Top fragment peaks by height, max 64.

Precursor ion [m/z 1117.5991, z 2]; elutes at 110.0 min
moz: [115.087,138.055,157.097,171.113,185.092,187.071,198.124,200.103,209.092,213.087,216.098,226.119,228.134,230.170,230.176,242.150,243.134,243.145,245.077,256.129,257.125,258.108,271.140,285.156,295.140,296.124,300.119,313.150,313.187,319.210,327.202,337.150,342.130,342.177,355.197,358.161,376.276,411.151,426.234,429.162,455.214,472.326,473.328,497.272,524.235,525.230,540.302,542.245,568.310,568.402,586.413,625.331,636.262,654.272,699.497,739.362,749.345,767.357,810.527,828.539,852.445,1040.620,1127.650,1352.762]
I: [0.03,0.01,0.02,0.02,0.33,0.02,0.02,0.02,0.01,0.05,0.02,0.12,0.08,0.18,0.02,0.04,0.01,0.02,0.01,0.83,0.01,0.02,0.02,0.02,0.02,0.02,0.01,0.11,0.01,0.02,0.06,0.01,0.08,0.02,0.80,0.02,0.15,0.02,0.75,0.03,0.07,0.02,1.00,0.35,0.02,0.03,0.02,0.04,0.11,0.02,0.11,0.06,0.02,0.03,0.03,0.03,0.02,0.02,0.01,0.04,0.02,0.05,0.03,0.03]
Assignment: (+42.01)-AAAVAAAGAGEPQSPDELLPK(+229.16) - 0.99
Molecular formula: C95[13C]4H161N24[15N]O33; Monoisotopic mass: 2233.1793 Da; Species: Homo sapiens; Neutral mass: 2233.184 Da; Order not shown by the fragments: A1-A2, A9-E11, P12-Q13, P15-D16
Interpreted peaks:
mz,ion
157.097,a2
171.113,int AV
185.092,b2
187.071,int GE
198.124,int PQ-CO
200.103,int AAG
213.087,int PD
216.098,int QS
226.119,int PQ
228.134,a3
230.170,intact tag
242.150,int AAV
243.134,int EL
245.077,int DE
256.129,b3
257.125,int AGAG
258.108,int AGE
271.140,int AAAG
295.140,int PQS-H2O
300.119,int SPD
313.150,int PQS
313.187,int AAVA
327.202,a4
342.130,int PDE
355.197,b4
358.161,int DEL
376.276,y1
426.234,b5
429.162,int SPDE
455.214,int PDEL
473.328,y2
497.272,b6
525.230,int PQSPD
568.310,b7
568.402,y3-H2O
586.413,y3
625.331,b8
654.272,int PQSPDE
699.497,y4
810.527,y5-H2O
828.539,y5
1040.620,y7
1127.650,y8
1352.762,y10

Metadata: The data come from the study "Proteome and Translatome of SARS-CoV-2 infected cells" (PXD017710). Biological source: Homo sapiens. The sample: run type: fraction series; material: cells; fraction: 2. Cleaved with trypsin. Setup: Q Exactive HF, HCD.